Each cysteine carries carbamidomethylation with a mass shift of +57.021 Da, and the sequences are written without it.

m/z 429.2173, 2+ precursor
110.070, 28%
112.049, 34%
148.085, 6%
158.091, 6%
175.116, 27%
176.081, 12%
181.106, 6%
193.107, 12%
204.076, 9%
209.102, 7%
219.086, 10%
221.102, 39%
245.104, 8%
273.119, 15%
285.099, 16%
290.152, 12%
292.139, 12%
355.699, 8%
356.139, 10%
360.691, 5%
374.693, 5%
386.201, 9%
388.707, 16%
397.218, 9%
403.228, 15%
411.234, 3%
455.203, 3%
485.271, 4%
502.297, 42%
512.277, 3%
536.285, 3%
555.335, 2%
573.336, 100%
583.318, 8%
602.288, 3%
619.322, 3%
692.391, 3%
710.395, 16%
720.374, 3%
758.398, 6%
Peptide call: HM[+15.9949]VALDR
Certainty: 90%
Not ruled out: HM[+15.9949]AVLDR [10%]
The peaks leave doubt about the order of one residue pair.
PTMs: oxidation on M2 | Formula: C35H60N12O11S | Precursor error: -2.9 ppm | Matched intensity: 54% | Backbone bonds with an ion: 5 of 6 | Observed mass: 856.420 Da | Stretches of unproven order: V3-A4
Fragment matches (best match): 175.12 is y_1, 290.15 is y_2, 403.23 is y_3, 573.34 is y_5, 720.37 is y_6, 360.69 is y_6^2+, 285.10 is b_2, 455.20 is b_4, 158.09 is y_1-17, 273.12 is y_2-17, 386.20 is y_3-17, 555.34 is y_5-18, 221.10 is b_2-64, 619.32 is b_6-64, 397.22 is p-64^2+, 110.07 is imm(H)

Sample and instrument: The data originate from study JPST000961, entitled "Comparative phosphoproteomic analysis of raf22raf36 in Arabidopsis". The sample derives from Arabidopsis thaliana. Protease for the digest: trypsin. What were the spectra measured on? TripleTOF 5600.